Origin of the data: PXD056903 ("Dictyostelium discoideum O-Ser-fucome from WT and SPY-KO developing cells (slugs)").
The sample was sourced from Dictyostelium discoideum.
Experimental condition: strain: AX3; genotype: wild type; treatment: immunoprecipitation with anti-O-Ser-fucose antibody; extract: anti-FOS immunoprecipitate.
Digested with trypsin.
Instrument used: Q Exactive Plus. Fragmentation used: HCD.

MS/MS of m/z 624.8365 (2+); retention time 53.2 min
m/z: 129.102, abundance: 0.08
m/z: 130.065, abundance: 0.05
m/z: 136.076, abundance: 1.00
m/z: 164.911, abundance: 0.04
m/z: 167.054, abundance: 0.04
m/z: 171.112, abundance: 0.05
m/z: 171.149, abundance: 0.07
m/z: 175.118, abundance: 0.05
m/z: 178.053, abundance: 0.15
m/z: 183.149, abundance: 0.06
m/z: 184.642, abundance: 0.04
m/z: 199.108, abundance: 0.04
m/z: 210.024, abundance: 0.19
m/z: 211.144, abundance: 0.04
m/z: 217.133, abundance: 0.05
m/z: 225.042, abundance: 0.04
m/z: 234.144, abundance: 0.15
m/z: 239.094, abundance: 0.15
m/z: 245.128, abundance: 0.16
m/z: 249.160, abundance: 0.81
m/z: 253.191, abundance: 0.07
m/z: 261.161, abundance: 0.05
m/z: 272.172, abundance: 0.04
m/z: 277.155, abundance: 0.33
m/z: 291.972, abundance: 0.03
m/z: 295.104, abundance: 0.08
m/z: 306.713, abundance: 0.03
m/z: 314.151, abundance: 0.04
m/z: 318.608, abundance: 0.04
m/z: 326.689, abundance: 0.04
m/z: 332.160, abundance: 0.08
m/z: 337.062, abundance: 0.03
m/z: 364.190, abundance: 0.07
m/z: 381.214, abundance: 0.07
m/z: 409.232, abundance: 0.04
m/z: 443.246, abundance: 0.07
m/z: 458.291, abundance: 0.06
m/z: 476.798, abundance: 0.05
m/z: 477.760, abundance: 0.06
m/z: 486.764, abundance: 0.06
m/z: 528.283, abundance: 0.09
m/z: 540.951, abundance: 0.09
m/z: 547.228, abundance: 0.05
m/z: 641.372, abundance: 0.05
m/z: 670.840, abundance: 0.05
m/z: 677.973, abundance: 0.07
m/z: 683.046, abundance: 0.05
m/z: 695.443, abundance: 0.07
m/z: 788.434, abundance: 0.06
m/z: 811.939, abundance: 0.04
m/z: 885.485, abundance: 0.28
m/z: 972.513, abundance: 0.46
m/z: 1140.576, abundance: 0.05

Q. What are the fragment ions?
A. 234.144 -> y2 +SK; 381.214 -> y3 +F; 528.283 -> y4 +F; 641.372 -> y5 +I; 788.434 -> y6 +F; 885.485 -> y7 +P; 443.246 -> y7^2; 972.513 -> y8 +S; 486.764 -> y8^2; 277.155 -> b2 +YL; 364.190 -> b3 +S; 129.102 -> y1-H2O; 477.760 -> y8-H2O^2; 249.160 -> a2; 217.133 -> int(PF-CO); 245.128 -> int(PF); 261.161 -> int(FI); 314.151 -> int(SPF-H2O); 332.160 -> int(SPF); 136.076 -> imm(Y)

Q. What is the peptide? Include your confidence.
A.
- YLSPFIFFSK (99%)

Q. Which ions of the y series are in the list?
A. y2, y3, y4, y5, y6, y7 and y8.

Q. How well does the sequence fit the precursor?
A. The calculated m/z comes out at 624.8368, for an error of -0.5 ppm.